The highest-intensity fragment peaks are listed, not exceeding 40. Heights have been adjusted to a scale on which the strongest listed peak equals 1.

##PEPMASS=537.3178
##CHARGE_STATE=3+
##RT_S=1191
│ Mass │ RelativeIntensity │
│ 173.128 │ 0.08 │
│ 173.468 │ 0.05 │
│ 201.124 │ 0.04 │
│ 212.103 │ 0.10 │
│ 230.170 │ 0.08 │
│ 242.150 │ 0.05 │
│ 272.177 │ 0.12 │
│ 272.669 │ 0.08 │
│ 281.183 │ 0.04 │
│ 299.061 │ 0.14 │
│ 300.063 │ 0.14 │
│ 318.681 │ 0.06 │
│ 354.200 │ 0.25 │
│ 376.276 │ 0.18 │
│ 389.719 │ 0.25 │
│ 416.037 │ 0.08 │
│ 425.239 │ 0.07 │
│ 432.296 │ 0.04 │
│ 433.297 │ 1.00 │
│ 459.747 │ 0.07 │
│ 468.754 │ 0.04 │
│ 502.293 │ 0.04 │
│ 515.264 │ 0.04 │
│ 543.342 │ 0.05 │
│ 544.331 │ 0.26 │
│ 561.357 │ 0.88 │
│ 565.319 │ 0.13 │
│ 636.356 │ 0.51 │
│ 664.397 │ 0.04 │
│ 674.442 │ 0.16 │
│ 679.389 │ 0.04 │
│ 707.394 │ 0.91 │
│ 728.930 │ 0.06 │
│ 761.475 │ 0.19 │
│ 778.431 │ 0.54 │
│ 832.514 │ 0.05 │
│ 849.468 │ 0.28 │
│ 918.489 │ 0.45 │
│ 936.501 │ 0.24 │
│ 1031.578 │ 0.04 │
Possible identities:
1. (tmt)-TYAAAAASLQGK(tmt) (99%)
Chemical formula: C66[13C]8H122N16[15N]2O21
Precursor error: +4.6 ppm
Share of listed intensity explained: 79%
Bonds covered: 9 of 11
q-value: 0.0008
Interpreted peaks:
173.128,int(SL-CO)
201.124,int(SL)
230.170,cleaved tag
242.150,int(LQ)
272.669,y3-NH3^2+
281.183,y3^2+
376.276,y1
433.297,y2
543.342,y3-H2O
544.331,y3-NH3
561.357,y3
565.319,b3
636.356,b4
674.442,y4
707.394,b5
761.475,y5
778.431,b6
832.514,y6
849.468,b7
918.489,b8-H2O
936.501,b8
1031.578,b9-H2O

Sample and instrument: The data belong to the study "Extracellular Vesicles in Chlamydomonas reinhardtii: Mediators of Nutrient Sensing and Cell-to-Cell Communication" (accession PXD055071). Taxon: Chlamydomonas reinhardtii. Conditions of this sample: material: extracellular vesicles from culture medium. The proteins underwent trypsin digestion. Measured on Orbitrap Fusion (HCD).